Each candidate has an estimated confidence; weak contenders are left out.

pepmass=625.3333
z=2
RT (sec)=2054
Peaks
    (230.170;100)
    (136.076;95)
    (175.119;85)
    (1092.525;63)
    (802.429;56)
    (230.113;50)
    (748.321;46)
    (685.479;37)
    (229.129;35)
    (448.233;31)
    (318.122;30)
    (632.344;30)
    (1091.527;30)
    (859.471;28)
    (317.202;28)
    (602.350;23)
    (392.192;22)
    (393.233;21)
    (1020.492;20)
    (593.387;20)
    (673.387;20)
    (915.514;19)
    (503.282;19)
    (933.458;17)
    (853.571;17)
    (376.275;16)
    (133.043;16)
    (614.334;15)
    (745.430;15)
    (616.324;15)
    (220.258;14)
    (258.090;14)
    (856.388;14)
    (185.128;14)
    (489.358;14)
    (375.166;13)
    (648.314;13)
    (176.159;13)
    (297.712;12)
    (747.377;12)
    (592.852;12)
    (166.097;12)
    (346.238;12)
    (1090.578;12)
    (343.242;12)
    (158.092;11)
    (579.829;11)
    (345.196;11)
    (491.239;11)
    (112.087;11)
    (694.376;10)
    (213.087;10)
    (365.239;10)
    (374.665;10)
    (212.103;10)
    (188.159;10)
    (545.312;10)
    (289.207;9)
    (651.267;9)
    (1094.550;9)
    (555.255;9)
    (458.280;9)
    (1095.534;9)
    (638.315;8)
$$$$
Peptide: [TMT6plex]-SWVAEIC[Carbamidomethyl]R
Certainty: confident
Molecular formula: C52[13C]4H89N14[15N]O15S; Calculated monoisotopic mass: 1248.6488 Da; Cleavages seen: 7 of 7; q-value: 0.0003; Peptide ends: one end was not made by the enzyme
Matched peaks: 112.087: imm R-NH3, 133.043: imm C(cam), 158.092: y1-NH3+, 175.119: y1+, 230.170: intact tag, 289.207: a1+, 317.202: b1+, 318.122: y2-NH3+, 448.233: y3+, 503.282: b2+, 602.350: b3+, 616.324: p-H2O++, 648.314: y5+, 673.387: b4+, 747.377: y6+, 802.429: b5+, 915.514: b6+, 933.458: y7+

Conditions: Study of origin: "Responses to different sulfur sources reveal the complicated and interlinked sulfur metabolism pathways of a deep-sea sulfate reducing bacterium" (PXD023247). Organism of origin: Oceanidesulfovibrio marinus. Conditions of this sample: run type: fraction series; strain: CS1; material: cells. Digestion of the proteins employed trypsin. Precursors were fragmented using HCD; instrument: Q Exactive Plus.